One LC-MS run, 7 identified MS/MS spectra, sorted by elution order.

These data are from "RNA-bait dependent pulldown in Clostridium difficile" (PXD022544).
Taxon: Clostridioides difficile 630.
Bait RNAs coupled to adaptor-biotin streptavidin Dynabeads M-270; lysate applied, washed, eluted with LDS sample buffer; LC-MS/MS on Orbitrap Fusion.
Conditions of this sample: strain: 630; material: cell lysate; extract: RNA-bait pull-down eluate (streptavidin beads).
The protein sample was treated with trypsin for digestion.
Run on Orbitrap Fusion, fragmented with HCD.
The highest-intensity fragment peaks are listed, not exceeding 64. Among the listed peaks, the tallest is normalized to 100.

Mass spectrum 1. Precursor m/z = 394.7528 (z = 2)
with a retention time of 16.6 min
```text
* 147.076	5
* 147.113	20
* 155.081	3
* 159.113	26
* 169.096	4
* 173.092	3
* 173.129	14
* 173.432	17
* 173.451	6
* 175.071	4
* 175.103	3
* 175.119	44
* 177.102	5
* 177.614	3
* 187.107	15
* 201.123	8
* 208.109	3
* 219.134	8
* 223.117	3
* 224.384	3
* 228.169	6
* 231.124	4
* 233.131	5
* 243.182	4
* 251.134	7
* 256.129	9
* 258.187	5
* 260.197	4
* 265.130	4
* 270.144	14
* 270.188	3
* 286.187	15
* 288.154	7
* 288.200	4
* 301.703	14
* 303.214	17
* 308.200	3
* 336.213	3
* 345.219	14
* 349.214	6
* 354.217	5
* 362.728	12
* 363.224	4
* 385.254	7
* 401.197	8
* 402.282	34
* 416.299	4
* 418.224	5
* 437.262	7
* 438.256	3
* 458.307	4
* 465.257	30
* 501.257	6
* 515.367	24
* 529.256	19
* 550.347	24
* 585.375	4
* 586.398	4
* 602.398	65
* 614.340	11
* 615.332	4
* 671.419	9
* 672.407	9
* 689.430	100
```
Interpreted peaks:
int. SS-CO: 147.08
a2: 159.11
b2-H2O: 169.10
int. SL-CO: 173.13
int. SS: 175.07
y1: 175.12
b2: 187.11
int. SL: 201.12
int. VK: 228.17
b3-H2O: 256.13
y4++: 258.19
int. SSL-H2O: 270.14
y2-NH3: 286.19
int. SSL: 288.15
y5++: 301.70
y2: 303.21
y6-H2O++: 336.21
y6++: 345.22
y3-NH3: 385.25
y3: 402.28
y4: 515.37
y5-NH3: 585.38
y5: 602.40
y6-H2O: 671.42
y6-NH3: 672.41
y6: 689.43
Peptide call: VSSLVKR [0.99]
Modified residues: none | Precursor mass error: -0.7 ppm

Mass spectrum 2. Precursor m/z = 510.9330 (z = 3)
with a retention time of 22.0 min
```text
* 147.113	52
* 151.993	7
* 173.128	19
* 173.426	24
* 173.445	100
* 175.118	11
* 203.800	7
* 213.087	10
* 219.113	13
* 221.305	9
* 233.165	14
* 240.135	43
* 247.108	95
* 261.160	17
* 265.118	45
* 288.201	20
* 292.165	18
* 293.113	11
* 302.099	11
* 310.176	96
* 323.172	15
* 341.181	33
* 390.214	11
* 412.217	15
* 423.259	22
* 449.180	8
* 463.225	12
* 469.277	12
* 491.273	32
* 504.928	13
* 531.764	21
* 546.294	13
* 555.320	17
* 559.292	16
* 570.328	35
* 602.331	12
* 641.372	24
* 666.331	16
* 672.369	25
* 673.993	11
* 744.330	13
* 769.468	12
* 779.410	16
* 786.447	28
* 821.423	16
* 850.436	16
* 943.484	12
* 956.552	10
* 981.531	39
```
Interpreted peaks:
y1: 147.11
a2: 265.12
y2-H2O: 292.17
b2: 293.11
y2: 310.18
int. KPD: 341.18
int. PDKA: 412.22
y3: 423.26
int. KPDK: 469.28
y8++: 491.27
parent-H2O+++: 504.93
y9++: 555.32
y4: 570.33
y5: 641.37
int. PDKAFI: 672.37
y6: 769.47
y8: 981.53
Peptide call: EYEKPDKAFIYK [0.99]
Modified residues: none | Precursor mass error: +0.4 ppm

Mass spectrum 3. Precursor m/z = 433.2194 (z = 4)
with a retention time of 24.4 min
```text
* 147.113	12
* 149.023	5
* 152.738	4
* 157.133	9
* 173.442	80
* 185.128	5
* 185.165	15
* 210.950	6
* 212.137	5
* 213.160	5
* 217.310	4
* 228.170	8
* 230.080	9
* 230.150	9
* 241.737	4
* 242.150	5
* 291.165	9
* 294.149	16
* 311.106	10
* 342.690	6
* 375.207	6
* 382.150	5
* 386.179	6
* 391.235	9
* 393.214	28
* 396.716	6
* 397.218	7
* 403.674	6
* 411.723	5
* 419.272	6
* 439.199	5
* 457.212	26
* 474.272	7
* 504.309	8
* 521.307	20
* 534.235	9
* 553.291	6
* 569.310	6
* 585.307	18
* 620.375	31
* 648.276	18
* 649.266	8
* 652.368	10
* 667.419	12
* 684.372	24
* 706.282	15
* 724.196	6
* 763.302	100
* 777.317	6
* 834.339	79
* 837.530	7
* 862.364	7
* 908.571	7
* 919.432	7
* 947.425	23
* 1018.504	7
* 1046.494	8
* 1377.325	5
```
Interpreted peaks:
y1: 147.11
y2-CH4SO: 230.15
y2: 294.15
y5++: 342.69
y3-CH4SO: 393.21
y3-H2O: 439.20
y3: 457.21
y4-CH4SO: 521.31
y4: 585.31
y5-CH4SO: 620.38
y5: 684.37
b8: 862.36
b10: 1046.49
Peptide call: VGGDRFDDAIVKYM(+15.99)K [0.90]
Modified residues: oxidation on M14 | Precursor mass error: -1.2 ppm

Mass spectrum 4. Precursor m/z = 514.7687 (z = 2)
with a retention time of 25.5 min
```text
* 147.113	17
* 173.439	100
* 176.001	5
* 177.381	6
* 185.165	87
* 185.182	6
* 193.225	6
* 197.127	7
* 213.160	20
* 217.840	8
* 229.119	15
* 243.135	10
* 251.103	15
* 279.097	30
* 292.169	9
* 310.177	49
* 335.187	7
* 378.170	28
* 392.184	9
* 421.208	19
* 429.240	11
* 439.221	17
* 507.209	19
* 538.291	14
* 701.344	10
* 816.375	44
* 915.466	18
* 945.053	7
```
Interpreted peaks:
y1: 147.11
a2: 185.17
b2: 213.16
int. VE: 229.12
int. DY-CO: 251.10
int. DY: 279.10
y2-H2O: 292.17
y2: 310.18
int. VDY: 378.17
int. YVE: 392.18
y3-H2O: 421.21
y3: 439.22
int. DYVE: 507.21
y4: 538.29
y5: 701.34
y6: 816.38
Peptide call: LVDYVEYK [0.99]
Modified residues: none | Precursor mass error: +0.2 ppm

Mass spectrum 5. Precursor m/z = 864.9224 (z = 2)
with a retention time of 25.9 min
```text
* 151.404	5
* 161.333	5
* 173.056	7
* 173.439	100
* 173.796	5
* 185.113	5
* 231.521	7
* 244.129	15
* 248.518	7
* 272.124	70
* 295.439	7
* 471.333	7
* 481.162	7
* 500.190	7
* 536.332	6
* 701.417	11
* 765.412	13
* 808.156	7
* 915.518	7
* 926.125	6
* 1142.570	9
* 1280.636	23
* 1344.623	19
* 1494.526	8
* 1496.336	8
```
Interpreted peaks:
b2: 173.06
a3: 244.13
b3: 272.12
y6-CH4SO: 701.42
y6: 765.41
y9: 1142.57
y11-CH4SO: 1280.64
y11: 1344.62
Peptide call: DGVISDYDVTEKM(+15.99)LK [0.90]
Modified residues: oxidation on M13 | Precursor mass error: +0.9 ppm

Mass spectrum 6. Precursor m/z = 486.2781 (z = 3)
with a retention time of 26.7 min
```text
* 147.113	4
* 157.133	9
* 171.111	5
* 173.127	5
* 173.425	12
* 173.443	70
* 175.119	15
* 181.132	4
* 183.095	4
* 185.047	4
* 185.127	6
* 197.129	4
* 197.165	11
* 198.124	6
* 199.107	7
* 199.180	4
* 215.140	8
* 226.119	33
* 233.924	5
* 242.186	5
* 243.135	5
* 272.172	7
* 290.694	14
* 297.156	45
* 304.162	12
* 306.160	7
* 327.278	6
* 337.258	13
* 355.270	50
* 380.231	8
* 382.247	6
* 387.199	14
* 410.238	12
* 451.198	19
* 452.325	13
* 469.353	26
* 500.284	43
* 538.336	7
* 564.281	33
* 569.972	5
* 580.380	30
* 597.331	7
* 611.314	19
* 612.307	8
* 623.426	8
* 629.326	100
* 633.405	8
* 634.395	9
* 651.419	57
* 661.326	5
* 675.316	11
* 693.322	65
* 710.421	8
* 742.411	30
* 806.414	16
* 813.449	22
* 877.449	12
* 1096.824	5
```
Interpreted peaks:
y1: 175.12
b2: 242.19
b5++: 290.69
int. PQA: 297.16
y2: 304.16
a3: 327.28
b3-H2O: 337.26
b3: 355.27
y3-CH4SO: 387.20
int. IPQA: 410.24
y3: 451.20
b4: 452.33
y4-CH4SO: 500.28
y4: 564.28
b5: 580.38
a6: 623.43
y5-CH4SO: 629.33
b6-H2O: 633.41
b6-NH3: 634.40
b6: 651.42
y5-H2O: 675.32
y5: 693.32
y6-CH4SO: 742.41
y6: 806.41
y7-CH4SO: 813.45
y7: 877.45
Peptide call: KLIPQAIELM(+15.99)ER [0.99]
Modified residues: oxidation on M10 | Precursor mass error: +0.4 ppm

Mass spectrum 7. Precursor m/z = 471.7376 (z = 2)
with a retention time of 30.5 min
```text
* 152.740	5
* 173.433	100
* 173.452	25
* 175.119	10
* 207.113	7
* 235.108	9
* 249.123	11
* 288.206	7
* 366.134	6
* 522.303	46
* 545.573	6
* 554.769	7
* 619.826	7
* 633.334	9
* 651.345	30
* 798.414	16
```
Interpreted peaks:
y1: 175.12
y2: 288.21
y4: 522.30
y5-H2O: 633.33
y5: 651.35
y6: 798.41
Peptide call: GSFESFLR [0.99]
Modified residues: none | Precursor mass error: -0.0 ppm